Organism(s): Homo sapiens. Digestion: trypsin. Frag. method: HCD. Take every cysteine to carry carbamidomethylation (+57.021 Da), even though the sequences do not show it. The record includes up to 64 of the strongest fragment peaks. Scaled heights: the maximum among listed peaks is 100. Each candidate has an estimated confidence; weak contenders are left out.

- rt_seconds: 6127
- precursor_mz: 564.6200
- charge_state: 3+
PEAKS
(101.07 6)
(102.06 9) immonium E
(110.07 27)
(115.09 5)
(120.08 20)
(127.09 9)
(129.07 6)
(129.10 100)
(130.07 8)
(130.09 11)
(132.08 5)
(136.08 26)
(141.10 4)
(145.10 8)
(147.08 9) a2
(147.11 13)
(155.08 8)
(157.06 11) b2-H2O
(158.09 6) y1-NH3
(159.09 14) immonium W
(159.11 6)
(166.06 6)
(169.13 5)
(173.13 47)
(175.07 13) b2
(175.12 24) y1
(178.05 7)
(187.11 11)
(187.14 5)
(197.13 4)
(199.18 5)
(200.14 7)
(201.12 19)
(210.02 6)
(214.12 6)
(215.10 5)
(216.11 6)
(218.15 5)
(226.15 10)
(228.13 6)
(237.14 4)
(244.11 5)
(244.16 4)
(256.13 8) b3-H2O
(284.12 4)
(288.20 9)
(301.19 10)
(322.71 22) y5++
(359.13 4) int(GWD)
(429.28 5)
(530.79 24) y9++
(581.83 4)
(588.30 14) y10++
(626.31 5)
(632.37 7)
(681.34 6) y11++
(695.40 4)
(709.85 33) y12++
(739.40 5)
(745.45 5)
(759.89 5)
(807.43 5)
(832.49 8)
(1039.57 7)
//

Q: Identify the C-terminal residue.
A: Arginine (R)

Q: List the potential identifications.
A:
1. SSVGWDATEDLRISR: probable

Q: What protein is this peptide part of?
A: Rho GTPase-activating protein 25 (ARHGAP25, P42331), residues 378 to 392.